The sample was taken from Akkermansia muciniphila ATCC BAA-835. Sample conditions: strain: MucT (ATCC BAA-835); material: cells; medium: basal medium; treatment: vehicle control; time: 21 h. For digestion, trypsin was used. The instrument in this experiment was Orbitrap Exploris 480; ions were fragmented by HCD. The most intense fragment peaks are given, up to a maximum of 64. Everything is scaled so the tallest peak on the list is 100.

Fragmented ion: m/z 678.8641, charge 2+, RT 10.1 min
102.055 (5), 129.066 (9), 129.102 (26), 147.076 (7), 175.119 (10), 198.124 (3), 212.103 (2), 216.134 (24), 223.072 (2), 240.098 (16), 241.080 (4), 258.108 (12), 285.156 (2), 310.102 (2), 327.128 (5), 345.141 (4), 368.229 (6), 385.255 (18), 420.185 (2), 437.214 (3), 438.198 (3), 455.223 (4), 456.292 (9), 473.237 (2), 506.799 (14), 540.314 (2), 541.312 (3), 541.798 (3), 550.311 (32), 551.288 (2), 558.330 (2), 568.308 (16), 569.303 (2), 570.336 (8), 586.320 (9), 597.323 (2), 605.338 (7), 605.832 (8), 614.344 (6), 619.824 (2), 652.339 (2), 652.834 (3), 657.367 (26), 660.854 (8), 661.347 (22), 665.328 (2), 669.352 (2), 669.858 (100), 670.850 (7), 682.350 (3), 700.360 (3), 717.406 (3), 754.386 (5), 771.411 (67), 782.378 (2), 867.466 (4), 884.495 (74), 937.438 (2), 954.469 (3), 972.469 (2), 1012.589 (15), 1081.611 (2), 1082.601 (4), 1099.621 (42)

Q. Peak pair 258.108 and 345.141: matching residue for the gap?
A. gap=87.033; residue=serine (S); residue mass=87.032

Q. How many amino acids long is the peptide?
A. The peptide has 12 residues.

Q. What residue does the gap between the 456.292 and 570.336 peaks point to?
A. With a residue mass of 114.043, asparagine (N) matches the gap of 114.044.

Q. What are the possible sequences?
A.
#1 EQSKLNSNAPIR [99%]

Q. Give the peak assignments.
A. y(1) = 175.119 | y(3) = 385.255 | y(4) = 456.292 | y(5) = 570.336 | y(6) = 657.367 | y(7) = 771.411 | y(8) = 884.495 | y(9) = 1012.589 | y(9)^2 = 506.799 | y(10) = 1099.621 | y(10)^2 = 550.311 | y(11)^2 = 614.344 | b(2) = 258.108 | b(3) = 345.141 | b(4) = 473.237 | b(5) = 586.320 | b(6) = 700.360 | b(9) = 972.469 | y(3)-NH3 = 368.229 | y(7)-NH3 = 754.386 | y(8)-NH3 = 867.466 | y(10)-H2O = 1081.611 | y(10)-NH3 = 1082.601 | y(10)-H2O^2 = 541.312 | y(10)-NH3^2 = 541.798 | y(11)-H2O^2 = 605.338 | y(11)-NH3^2 = 605.832 | b(2)-H2O = 240.098 | b(2)-NH3 = 241.080 | b(3)-H2O = 327.128 | b(4)-H2O = 455.223 | b(5)-H2O = 568.308 | b(6)-H2O = 682.350 | b(9)-H2O = 954.469 | a(1) = 102.055 | prec-H2O^2 = 669.858 | internal SK-H2O = 198.124 | internal SK = 216.134